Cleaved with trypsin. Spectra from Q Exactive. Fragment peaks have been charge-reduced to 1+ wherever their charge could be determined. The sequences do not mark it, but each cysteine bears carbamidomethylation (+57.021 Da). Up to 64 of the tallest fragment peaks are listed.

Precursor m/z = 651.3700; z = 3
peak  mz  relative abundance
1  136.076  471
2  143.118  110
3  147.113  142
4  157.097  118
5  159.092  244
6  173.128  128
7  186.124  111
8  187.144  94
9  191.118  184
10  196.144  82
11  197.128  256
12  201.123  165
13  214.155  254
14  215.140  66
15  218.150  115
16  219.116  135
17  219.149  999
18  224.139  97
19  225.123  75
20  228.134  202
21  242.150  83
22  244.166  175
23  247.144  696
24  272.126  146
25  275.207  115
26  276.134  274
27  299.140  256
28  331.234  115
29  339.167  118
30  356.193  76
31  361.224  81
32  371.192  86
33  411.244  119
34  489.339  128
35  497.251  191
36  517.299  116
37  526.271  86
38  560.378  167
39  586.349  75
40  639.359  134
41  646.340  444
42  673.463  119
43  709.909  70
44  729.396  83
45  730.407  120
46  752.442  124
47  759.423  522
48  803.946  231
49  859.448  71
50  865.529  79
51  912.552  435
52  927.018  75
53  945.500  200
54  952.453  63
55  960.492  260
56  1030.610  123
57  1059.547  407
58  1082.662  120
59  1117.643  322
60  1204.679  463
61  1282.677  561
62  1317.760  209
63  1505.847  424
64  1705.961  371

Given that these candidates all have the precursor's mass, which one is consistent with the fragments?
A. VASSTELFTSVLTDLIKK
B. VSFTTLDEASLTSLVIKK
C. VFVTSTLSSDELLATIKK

Result: C, VFVTSTLSSDELLATIKK. For the b and y ions, the match counts are 3 for A, 3 for B and 15 for C.

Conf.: almost certain, 99%
Ion assignments: 147.113 y1; 219.149 a2; 247.144 b2; 275.207 y2; 489.339 y4; 560.378 y5; 673.463 y6; 709.909 y13^2+; 730.407 b7-H2O; 803.946 y15^2+; 927.018 y17^2+; 1030.610 y9; 1117.643 y10; 1204.679 y11; 1317.760 y12; 1505.847 y14; 1705.961 y16